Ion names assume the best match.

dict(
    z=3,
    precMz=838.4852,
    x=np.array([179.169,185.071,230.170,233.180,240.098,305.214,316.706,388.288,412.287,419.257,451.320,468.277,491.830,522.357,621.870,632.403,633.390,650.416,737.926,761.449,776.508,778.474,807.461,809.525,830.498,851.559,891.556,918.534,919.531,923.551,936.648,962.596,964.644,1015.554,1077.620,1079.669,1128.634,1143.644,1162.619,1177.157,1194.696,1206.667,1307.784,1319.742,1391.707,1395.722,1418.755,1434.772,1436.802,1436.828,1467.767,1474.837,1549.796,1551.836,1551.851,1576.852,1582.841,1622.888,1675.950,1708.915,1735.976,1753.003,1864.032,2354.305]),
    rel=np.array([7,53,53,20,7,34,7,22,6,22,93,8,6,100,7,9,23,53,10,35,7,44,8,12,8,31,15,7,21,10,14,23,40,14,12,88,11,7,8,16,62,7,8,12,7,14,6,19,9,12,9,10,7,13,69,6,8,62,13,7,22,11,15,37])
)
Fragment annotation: [(305.21, "cleaved tag"), (419.26, "b1"), (451.32, "y1"), (522.36, "y2"), (632.40, "y3-H2O"), (633.39, "y3-NH3"), (650.42, "y3"), (761.45, "y4-NH3"), (778.47, "y4"), (851.56, "b2"), (891.56, "y5"), (936.65, "a3"), (962.60, "y6"), (964.64, "b3"), (1077.62, "y7"), (1079.67, "b4"), (1194.70, "b5"), (1206.67, "y8"), (1307.78, "b6"), (1319.74, "y9"), (1434.77, "y10"), (1436.83, "b7"), (1549.80, "y11"), (1551.85, "b8"), (1622.89, "b9"), (1735.98, "b10"), (1864.03, "b11")]
Possible peptides:
* [+304.2071]-NK[+304.2071]LN[+0.9840]DLEDALQQAK[+304.2071], 99%
Theoretical neutral mass: 2512.4319 Da; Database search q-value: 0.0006; Protein's organism: Homo sapiens; Precursor neutral mass: 2512.434 Da

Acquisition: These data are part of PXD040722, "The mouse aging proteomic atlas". Derived from Mus musculus. The sample: strain: C57BL/6J; genotype: wild type; mixed in run: ages 6, 15, 24 and 30 months. Proteolysis was carried out with trypsin. The instrument used was Orbitrap Fusion Lumos.